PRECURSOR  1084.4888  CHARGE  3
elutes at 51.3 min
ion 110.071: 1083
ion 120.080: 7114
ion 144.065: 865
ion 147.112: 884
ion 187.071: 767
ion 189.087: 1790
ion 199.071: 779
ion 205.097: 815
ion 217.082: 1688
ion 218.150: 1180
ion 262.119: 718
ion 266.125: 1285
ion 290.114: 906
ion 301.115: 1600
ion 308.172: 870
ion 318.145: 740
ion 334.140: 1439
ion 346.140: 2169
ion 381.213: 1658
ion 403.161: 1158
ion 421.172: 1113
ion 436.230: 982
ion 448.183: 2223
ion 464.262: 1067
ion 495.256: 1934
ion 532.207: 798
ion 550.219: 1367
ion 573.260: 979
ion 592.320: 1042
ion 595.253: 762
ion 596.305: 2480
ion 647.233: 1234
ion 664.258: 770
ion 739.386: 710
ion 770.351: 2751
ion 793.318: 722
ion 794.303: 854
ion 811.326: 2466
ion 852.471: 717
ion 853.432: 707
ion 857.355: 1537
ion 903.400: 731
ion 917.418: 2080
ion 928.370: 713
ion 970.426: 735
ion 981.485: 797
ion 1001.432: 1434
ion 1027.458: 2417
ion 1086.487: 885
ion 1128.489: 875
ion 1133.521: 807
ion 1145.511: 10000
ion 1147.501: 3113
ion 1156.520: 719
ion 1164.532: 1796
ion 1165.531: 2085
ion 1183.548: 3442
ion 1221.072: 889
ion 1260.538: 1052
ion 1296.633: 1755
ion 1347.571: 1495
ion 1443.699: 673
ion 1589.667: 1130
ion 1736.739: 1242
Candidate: DTFGENFIGVGIHQFNQSDPMFC[+71.0371]TNYAK (prob. 0.90)
Molecular formula: C145H207N37O45S2
Monoisotopic mass: 3250.4488 Da
Bonds covered: 20 of 27
Fragment ions:
ion 110.071: 1083 Imm-H
ion 120.080: 7114 Imm-F
ion 144.065: 865 ?
ion 147.112: 884 y_1
ion 187.071: 767 int GE
ion 189.087: 1790 a_2
ion 199.071: 779 b_2-18
ion 205.097: 815 int FG
ion 217.082: 1688 b_2
ion 218.150: 1180 y_2
ion 262.119: 718 int NF
ion 266.125: 1285 int HQ
ion 290.114: 906 ?
ion 301.115: 1600 int GEN
ion 308.172: 870 int GIH
ion 318.145: 740 ?
ion 334.140: 1439 int FGE
ion 346.140: 2169 b_3-18
ion 381.213: 1658 y_3
ion 403.161: 1158 b_4-18
ion 421.172: 1113 b_4
ion 436.230: 982 int GIHQ
ion 448.183: 2223 int FGEN
ion 464.262: 1067 ?
ion 495.256: 1934 y_4
ion 532.207: 798 b_5-18
ion 550.219: 1367 b_5
ion 573.260: 979 y_9^2
ion 592.320: 1042 ?
ion 595.253: 762 ?
ion 596.305: 2480 y_5
ion 647.233: 1234 b_6-17
ion 664.258: 770 b_6
ion 739.386: 710 ?
ion 770.351: 2751 y_6
ion 793.318: 722 b_7-18
ion 794.303: 854 b_7-17
ion 811.326: 2466 b_7
ion 852.471: 717 ?
ion 853.432: 707 ?
ion 857.355: 1537 ?
ion 903.400: 731 ?
ion 917.418: 2080 y_7
ion 928.370: 713 ?
ion 970.426: 735 ?
ion 981.485: 797 ?
ion 1001.432: 1434 y_16^2
ion 1027.458: 2417 ?
ion 1086.487: 885 y_18^2
ion 1128.489: 875 y_9-17
ion 1133.521: 807 ?
ion 1145.511: 10000 y_9
ion 1147.501: 3113 ?
ion 1156.520: 719 ?
ion 1164.532: 1796 y_20^2
ion 1165.531: 2085 ?
ion 1183.548: 3442 ?
ion 1221.072: 889 y_21^2
ion 1260.538: 1052 y_10
ion 1296.633: 1755 ?
ion 1347.571: 1495 y_11
ion 1443.699: 673 ?
ion 1589.667: 1130 y_13
ion 1736.739: 1242 y_14

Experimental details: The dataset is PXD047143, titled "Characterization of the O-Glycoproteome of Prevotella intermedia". The sample was obtained from Prevotella intermedia ATCC 25611 = DSM 20706. Conditions of this sample: strain: ATCC 25611. The digest was prepared with trypsin. Source instrument: Orbitrap Fusion Lumos.